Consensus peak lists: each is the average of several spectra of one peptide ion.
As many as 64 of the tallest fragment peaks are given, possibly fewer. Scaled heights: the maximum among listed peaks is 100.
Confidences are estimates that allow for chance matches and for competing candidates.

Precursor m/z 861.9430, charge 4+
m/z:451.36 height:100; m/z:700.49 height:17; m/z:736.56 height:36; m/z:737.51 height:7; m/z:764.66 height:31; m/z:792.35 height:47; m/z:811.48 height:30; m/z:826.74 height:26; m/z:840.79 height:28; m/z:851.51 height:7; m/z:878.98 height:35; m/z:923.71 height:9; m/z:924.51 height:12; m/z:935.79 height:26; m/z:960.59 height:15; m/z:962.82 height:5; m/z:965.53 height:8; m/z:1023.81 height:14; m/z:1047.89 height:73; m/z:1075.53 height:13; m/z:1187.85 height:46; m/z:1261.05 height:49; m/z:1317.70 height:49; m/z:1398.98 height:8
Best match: [iTRAQ8plex]-HTGPGILSM[Oxidation]ANAGPNTN[Deamidated]GSQFFIC[Carbamidomethyl]TVK[iTRAQ8plex]
Reliability: 40%
Alternatives: [iTRAQ8plex]-HTGPGILSM[Oxidation]AN[Deamidated]AGPNTNGSQFFIC[Carbamidomethyl]TVK[iTRAQ8plex], probability 10%; [iTRAQ8plex]-HTGPGILSM[Oxidation]ANAGPN[Deamidated]TNGSQFFIC[Carbamidomethyl]TVK[iTRAQ8plex], probability 5%; [iTRAQ8plex]-HTGPGILSM[Oxidation]ANAGPNTNGSQ[Deamidated]FFIC[Carbamidomethyl]TVK[iTRAQ8plex], probability 5%
These differ only in where the modification sits.
Annotated peaks, taking the likeliest candidate: {"451.36": "y1+", "700.49": "b11++", "764.66": "b13++", "811.48": "y4+", "924.51": "y5+", "962.82": "b7-H2O+", "1023.81": "y16++", "1187.85": "b21++", "1261.05": "b22++", "1317.70": "b23++"}

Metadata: The sample was prepared from Arabidopsis thaliana. Acquired with CID fragmentation. Low-resolution MS/MS; allow 0.5 m/z on fragment masses.